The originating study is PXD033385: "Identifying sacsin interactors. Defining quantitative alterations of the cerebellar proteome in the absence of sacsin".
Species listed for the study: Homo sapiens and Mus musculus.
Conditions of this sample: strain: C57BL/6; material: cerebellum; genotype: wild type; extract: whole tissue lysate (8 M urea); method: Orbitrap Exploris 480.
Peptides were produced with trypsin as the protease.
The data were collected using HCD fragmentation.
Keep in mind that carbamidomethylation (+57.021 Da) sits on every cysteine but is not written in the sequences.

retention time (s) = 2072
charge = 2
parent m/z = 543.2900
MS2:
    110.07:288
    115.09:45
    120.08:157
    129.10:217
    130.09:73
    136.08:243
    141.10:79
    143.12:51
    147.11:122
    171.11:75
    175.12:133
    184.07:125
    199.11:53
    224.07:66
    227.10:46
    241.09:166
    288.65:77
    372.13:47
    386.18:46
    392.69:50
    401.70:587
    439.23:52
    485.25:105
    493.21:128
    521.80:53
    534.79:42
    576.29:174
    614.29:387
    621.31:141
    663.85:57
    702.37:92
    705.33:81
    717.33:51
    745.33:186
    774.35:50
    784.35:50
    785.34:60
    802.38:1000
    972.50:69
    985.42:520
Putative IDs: {"LGIPEHTYR": "firm"}
Mods: none; Calculated mass: 1084.5665 Da; Precursor mass error: -1.0 ppm; Source protein: Thy-1 membrane glycoprotein (Thy1, P01831); Protein positions: 68-76; Protein's organism: Mus musculus; Termini: one end was not made by the enzyme
Peak identities:
110.07  H immonium
136.08  Y immonium
143.12  a(2)
171.11  b(2)
175.12  y(1)
199.11  internal PE-CO
227.10  internal PE
288.65  y(4)(2+)
392.69  y(6)-H2O(2+)
401.70  y(6)(2+)
439.23  y(3)
576.29  y(4)
705.33  y(5)
802.38  y(6)
972.50  y(8)